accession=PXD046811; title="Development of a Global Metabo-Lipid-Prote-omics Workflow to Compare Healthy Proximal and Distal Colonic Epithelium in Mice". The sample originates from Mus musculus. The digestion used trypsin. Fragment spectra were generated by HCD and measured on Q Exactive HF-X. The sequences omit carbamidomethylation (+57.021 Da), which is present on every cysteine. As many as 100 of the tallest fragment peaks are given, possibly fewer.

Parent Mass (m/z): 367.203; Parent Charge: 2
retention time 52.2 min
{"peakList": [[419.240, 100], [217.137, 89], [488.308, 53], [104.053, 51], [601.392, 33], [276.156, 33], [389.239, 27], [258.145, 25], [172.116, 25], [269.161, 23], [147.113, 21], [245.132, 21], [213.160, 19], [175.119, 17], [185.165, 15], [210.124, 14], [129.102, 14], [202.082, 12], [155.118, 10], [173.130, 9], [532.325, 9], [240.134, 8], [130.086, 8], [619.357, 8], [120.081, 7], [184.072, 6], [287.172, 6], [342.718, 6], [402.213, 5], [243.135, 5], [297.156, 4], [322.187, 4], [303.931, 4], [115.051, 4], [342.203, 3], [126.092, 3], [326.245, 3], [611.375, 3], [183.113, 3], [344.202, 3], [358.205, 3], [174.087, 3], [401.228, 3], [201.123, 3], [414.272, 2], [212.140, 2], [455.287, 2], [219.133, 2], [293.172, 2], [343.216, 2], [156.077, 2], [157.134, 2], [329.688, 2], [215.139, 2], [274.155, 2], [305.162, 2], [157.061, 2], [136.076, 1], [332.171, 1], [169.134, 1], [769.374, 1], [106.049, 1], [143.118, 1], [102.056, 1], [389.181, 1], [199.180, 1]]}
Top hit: GGSLPFR, 0.99
Elemental formula: C33H52N10O9 | Intensity explained: 29% | Backbone bonds with an ion: 5 of 6 | Source protein: Basement membrane-specific heparan sulfate proteoglycan core protein (Hspg2, Q05793) | Residues: 1992-1998 | Species: Mus musculus | Precursor neutral mass: 732.391 Da | Order not fixed by the main ion series: none
Fragment assignments: {"b2": 115.051, "F immonium": 120.081, "a3": 174.087, "y1": 175.119, "b3-H2O": 184.072, "b3": 202.082, "internal-GSL-H2O": 240.134, "internal-GSL": 258.145, "b4-H2O": 297.156, "y2-NH3": 305.162, "y2": 322.187, "y6-H2O²⁺": 329.688, "y3-H2O": 401.228, "y3-NH3": 402.213, "y3": 419.240, "y4": 532.325, "y5": 619.357}